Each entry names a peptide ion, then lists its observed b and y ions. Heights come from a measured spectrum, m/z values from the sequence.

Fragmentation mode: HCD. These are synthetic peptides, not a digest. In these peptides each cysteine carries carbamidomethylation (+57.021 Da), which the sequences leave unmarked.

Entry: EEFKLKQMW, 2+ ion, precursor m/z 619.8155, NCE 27
205.097	100	y1
259.092	15	b2
336.138	16	y2
388.221	5	b6²⁺
464.196	4	y3
490.773	15	y7²⁺
517.771	5	b8²⁺
555.294	5	y8²⁺
592.291	12	y4
647.340	9	b5
705.375	16	y5
775.435	5	b6
903.493	7	b7
980.539	12	y7

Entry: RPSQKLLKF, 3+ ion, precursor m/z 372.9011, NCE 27
166.086	100	y1
235.130	1	b4²⁺
254.161	76	b2
260.678	13	y4²⁺
294.181	64	y2
299.177	6	b5²⁺
324.726	10	y5²⁺
341.193	44	b3
355.719	59	b6²⁺
388.755	1	y6²⁺
407.265	42	y3
412.261	31	b7²⁺
432.271	3	y7²⁺
469.252	60	b4
476.309	54	b8²⁺
480.797	5	y8²⁺
520.349	34	y4
597.347	36	b5
648.444	14	y5
710.431	18	b6
776.503	1	y6
823.515	25	b7
863.535	1	y7
960.588	1	y8

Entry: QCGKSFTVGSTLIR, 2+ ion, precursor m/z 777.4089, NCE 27
175.119	15	y1
288.203	15	y2
289.096	24	b2
633.364	18	y12²⁺
646.388	56	y6
713.380	40	y13²⁺
846.504	55	y8
993.573	38	y9
1080.605	100	y10
1265.721	41	y12

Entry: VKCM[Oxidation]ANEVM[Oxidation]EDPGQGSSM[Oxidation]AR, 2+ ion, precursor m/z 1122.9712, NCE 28
175.119	2	y1
388.201	2	b3
480.223	1	y4
606.274	2	b5
624.277	7	y6
720.317	2	b6
849.359	5	b7
906.410	100	y9
948.428	8	b8
1009.390	9	y18²⁺
1021.437	9	y10
1073.437	6	y19²⁺
1150.479	6	y11
1224.506	4	b10
1297.515	8	y12
1339.533	43	b11
1396.583	2	y13

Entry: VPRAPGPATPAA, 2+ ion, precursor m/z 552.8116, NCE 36
161.092	14	y2
258.145	100	y3
338.200	3	b7²⁺
353.230	6	b3
359.193	7	y4
373.719	4	b8²⁺
424.267	8	b4
472.769	3	b10²⁺
578.341	17	b6
675.394	3	b7
746.431	27	b8
847.478	57	b9

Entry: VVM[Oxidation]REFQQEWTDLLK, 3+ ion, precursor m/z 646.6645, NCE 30
147.113	62	y1
199.144	44	b2
260.197	45	y2
316.165	7	b5²⁺
373.281	19	y3
389.699	5	b6²⁺
453.729	24	b7²⁺
488.308	6	y4
517.758	17	b8²⁺
589.356	45	y5
631.323	19	b5
775.435	93	y6
778.392	45	b6
796.907	16	y12²⁺
870.425	100	y13²⁺
904.477	58	y7
906.450	49	b7
919.959	38	y14²⁺
1032.536	50	y8
1163.551	16	b9

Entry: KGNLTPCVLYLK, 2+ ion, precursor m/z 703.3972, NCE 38
147.113	95	y1
186.124	17	b2
260.197	77	y2
300.167	16	b3
386.195	24	b7²⁺
413.251	18	b4
423.260	59	y3
446.752	5	y7²⁺
497.276	19	y8²⁺
514.298	62	b5
536.344	35	y4
611.351	7	b6
635.413	13	y5
771.382	66	b7
795.443	10	y6
870.450	100	b8
892.496	82	y7
983.534	68	b9
993.544	23	y8
1106.628	5	y9
1146.598	18	b10
1277.692	7	y11

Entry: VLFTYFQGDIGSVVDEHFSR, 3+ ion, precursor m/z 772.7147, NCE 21
213.160	100	b2
360.228	31	b3
461.276	21	b4
624.339	18	b5
709.339	33	y13²⁺
771.408	9	b6
846.902	93	y15²⁺
928.434	47	y16²⁺
978.958	53	y17²⁺
1052.492	44	y18²⁺
1132.538	9	y10

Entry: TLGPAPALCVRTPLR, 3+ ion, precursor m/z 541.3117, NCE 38
175.119	24	y1
215.139	17	b2
272.160	3	b3
288.203	1	y2
371.240	1	y6²⁺
385.256	4	y3
451.255	3	y7²⁺
486.303	4	y4
507.797	6	y8²⁺
543.316	11	y9²⁺
568.816	1	b11²⁺
591.842	84	y10²⁺
619.340	1	b12²⁺
627.361	25	y11²⁺
667.866	1	b13²⁺
675.887	20	y12²⁺
704.398	100	y13²⁺
760.940	2	y14²⁺
901.504	1	y7
1182.678	1	y10
1237.672	1	b12

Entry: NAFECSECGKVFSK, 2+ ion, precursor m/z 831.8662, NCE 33
147.113	30	y1
186.087	97	b2
234.145	69	y2
333.156	100	b3
381.213	79	y3
462.198	24	b4
480.282	39	y4
601.271	30	y10²⁺
608.377	8	y5
622.229	7	b5
665.398	28	y6
665.792	17	y11²⁺
709.261	3	b6
739.326	62	y12²⁺
774.845	24	y13²⁺
825.429	43	y7
954.471	25	y8
998.334	6	b8
1041.503	72	y9
1201.534	94	y10
1282.519	16	b11
1330.577	69	y11
1429.588	8	b12
1477.645	31	y12

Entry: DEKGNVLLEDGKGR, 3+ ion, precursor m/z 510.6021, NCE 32
175.119	5	y1
180.621	1	y3²⁺
209.132	17	y4²⁺
232.140	13	y2
245.077	7	b2
266.646	13	y5²⁺
272.622	1	b5²⁺
322.156	23	b6²⁺
331.167	11	y6²⁺
360.235	5	y3
373.172	2	b3
378.698	6	b7²⁺
387.709	21	y7²⁺
417.257	55	y4
430.193	3	b4
435.240	2	b8²⁺
444.251	14	y8²⁺
493.785	5	y9²⁺
532.284	63	y5
544.236	23	b5
550.807	3	y10²⁺
579.317	25	y11²⁺
643.305	90	b6
661.326	100	y6
756.389	37	b7
774.410	85	y7
869.473	8	b8
887.495	15	y8
986.563	1	y9
998.515	1	b9
1113.542	1	b10
1157.627	1	y11